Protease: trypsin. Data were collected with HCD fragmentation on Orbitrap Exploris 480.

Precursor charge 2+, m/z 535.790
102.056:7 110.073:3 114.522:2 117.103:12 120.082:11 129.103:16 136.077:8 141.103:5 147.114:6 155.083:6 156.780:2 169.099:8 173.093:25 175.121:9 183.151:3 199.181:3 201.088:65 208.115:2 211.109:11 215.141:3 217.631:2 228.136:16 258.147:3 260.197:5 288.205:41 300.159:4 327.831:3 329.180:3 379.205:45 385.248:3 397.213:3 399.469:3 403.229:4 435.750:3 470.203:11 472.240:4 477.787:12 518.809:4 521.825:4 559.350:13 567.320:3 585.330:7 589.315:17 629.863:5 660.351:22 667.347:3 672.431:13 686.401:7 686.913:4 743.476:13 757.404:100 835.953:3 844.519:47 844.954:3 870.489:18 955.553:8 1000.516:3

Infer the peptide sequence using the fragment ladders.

Precursor record: m/z 535.790 | charge 2+ | neutral mass 1069.565 Da.

y ladder, starting at 19.018 for water plus a proton, read from the C-terminus:
y1 175.121: +156.103 = R
y2 288.205: +113.084 = L/I
y3 403.229: +115.024 = D
y4 589.315: +186.086 = W
y5 660.351: +71.036 = A
y6 757.404: +97.053 = P
y7 870.489: +113.085 = L/I
Gap from the last y ion to MH+: 200.08 = perhaps A + E (order unknown)

These steps get as far as <gap 200.08>LPAWDLR, leaving the gaps open. Read L as L or I.

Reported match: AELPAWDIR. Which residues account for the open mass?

Gap 200.08 -> AE (200.080)
The whole peptide comes to 1069.556 Da, against 1069.565 measured.

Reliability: 99%
Fragment ions:
y6: 757.404
b2: 201.088
y6^2+: 379.205
y2: 288.205
a2: 173.093
y5: 660.351
y7: 870.489
y4: 589.315
internal-PAWD: 470.203
y1: 175.121
internal-PA: 169.099
E immonium: 102.056
internal-PA-28: 141.103
y3: 403.229
y7^2+: 435.750
Probable co-eluting peptide: VQTAIGELLK [z=2] - y1 147.114, b2 228.136, y2 260.197, y5 559.350, y6 672.431, y7 743.476, y8 844.519